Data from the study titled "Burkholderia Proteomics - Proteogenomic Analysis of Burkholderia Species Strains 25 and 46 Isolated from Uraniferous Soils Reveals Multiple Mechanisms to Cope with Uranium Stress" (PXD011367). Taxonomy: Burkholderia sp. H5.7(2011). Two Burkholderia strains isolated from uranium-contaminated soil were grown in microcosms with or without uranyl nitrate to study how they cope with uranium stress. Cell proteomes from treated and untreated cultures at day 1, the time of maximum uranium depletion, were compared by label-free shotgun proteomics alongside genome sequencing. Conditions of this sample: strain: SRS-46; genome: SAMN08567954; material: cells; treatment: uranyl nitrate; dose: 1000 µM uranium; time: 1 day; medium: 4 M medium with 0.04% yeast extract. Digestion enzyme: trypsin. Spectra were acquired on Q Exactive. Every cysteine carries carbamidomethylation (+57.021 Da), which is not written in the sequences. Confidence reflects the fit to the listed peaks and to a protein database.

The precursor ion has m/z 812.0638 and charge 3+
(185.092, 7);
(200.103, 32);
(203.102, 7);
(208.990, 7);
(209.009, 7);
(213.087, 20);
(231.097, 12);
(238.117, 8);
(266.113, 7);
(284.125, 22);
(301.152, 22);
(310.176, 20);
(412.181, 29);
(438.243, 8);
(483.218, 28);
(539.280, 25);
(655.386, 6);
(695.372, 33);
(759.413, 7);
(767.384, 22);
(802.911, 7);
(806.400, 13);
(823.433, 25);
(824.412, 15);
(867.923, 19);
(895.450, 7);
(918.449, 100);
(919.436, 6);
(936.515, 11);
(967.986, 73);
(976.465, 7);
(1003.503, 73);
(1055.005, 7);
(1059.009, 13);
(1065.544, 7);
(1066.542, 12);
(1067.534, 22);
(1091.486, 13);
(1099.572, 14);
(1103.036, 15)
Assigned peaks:
mz,ion
200.103,int AQ
213.087,b2-NH3
284.125,b3-NH3
301.152,b3
310.176,y2
412.181,b4-NH3
438.243,y4
483.218,b5-NH3
539.280,y5
695.372,y7
767.384,y13++
806.400,b14++
823.433,y8
824.412,y14++
867.923,y15++
936.515,y9
967.986,y17++
1003.503,y18++
1059.009,y19-NH3++
1067.534,y19++
1099.572,y10
1103.036,y20++
Likeliest peptide: QTAQAISSNRYDYIQGVTGAYK
Confidence: probable, 90%
Runners-up: none
Modifications: none
Error: -9.4 ppm
Cleavages seen: 14 of 21
Observed mass: 2433.170 Da